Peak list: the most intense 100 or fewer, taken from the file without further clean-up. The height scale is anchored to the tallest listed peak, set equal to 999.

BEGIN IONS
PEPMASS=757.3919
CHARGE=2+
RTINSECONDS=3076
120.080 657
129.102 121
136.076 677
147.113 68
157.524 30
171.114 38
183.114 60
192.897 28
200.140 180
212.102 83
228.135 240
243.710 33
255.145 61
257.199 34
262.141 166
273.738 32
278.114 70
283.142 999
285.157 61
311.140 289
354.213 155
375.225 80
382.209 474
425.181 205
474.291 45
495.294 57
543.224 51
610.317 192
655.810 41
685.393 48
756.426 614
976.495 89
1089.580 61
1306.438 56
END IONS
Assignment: FYNLGYPGGAVIDK (99%)
Formula: C72H104N16O20
Matched intensity: 76%
Cleavages seen: 7 of 13
Measured neutral mass: 1512.769 Da
Interpreted peaks: 147.113: y1 | 262.141: y2 | 375.225: y3 | 474.291: y4 | 976.495: y10 | 1089.580: y11 | 311.140: b2 | 425.181: b3 | 129.102: y1-H2O | 283.142: a2 | 171.114: internal-LG | 200.140: internal-NL-CO | 212.102: internal-PGG | 228.135: internal-NL | 278.114: internal-YN | 285.157: internal-NLG | 382.209: internal-PGGAV | 495.294: internal-PGGAVI | 120.080: Imm-F | 136.076: Imm-Y

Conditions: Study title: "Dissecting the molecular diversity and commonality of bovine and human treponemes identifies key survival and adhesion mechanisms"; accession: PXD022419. The sample: organism: Treponema pedis; material: cell pellet. Digestion was done with trypsin. The measurements were made on Q Exactive.